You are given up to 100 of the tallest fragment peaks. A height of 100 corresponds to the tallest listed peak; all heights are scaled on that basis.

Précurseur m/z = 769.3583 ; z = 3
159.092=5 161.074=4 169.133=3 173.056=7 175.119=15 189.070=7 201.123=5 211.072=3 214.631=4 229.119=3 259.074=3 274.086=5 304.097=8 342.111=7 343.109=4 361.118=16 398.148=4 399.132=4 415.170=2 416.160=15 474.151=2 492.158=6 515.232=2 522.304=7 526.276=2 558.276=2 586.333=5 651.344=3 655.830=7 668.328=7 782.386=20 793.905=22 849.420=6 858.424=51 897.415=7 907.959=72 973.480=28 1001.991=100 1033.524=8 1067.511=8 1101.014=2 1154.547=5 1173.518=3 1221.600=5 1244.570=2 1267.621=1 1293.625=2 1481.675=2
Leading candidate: DGMGMVEYLRKEDMEYALR
Confidence in the match: 99%
Chemical formula: C98H156N26O32S3
Theoretical neutral mass: 2305.0541 Da
Precursor mass error: -0.5 ppm
Matched intensity: 82%
Protein match: Serine/arginine-rich splicing factor 9 (Srsf9, Q9D0B0)
Protein positions: 146-164
Species: Mus musculus
Peak assignments:
ion	m/z
GM-CO internal	161.07
b2	173.06
y1	175.12
GM internal	189.07
VE-CO internal	201.12
VE internal	229.12
b3	304.10
b4-H2O	343.11
b4	361.12
b5-H2O	474.15
b5	492.16
y4	522.30
y5	651.34
y10(2+)	655.83
y16(3+)	668.33
y6	782.39
y12(2+)	793.91
y13-H2O(2+)	849.42
y13(2+)	858.42
y7	897.42
y14(2+)	907.96
y15(2+)	973.48
y16(2+)	1001.99
y17(2+)	1067.51
y9	1154.55
y10-NH3	1293.63

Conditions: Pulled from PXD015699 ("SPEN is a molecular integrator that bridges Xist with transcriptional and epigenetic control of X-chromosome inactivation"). Organism: Mus musculus. Experimental condition: material: nuclear extract; extract: GFP-trap immunoprecipitate. Digestion enzyme: trypsin. The mass spectrometer used was Q Exactive HF-X, with HCD as the fragmentation method.